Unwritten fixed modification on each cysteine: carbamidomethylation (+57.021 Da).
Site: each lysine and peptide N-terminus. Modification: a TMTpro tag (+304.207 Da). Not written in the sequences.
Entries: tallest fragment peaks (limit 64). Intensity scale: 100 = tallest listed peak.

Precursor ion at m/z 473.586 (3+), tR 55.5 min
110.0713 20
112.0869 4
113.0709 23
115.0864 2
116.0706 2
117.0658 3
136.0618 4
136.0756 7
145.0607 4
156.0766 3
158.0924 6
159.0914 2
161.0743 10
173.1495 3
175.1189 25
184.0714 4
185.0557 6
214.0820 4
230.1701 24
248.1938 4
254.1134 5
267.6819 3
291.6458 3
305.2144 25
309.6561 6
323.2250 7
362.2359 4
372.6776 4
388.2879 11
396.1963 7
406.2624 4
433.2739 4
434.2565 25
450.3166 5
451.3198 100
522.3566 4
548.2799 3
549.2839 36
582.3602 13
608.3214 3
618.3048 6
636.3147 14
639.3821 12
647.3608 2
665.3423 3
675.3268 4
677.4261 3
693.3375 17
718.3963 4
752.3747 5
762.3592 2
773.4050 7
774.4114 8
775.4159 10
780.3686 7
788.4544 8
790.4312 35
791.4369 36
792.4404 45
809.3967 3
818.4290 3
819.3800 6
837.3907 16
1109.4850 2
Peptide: EDSGSGMK
Match probability: 99%
Modified residues: only the fixed ones | Formula: C46[13C]14H101N11[15N]4O21S | Calculated monoisotopic mass: 1417.7368 Da | Intensity explained: 44% | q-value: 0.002 | Protein match: Translation initiation factor eIF2B subunit delta (EIF2B4, Q9UI10) | Location: 10-17 | Protein's organism: Homo sapiens | Stretches of unproven order: none
Annotated peaks: y1 (451.3198); y2 (582.3602); y3 (639.3821); b1 (434.2565); b2 (549.2839); b3 (636.3147); b4 (693.3375); b5 (780.3686); b6 (837.3907); b3-H2O (618.3048); b4-H2O (675.3268); b5-H2O (762.3592); b6-H2O (819.3800); a1 (406.2624); a3 (608.3214); a4 (665.3423); a5 (752.3747); a6 (809.3967); whole tag (305.2144)

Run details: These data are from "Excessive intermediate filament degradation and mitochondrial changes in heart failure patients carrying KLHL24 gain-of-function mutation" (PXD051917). Sample source (organism): Homo sapiens. The digesting enzyme was trypsin. The instrument in this experiment was Orbitrap Exploris 480; ions were fragmented by HCD.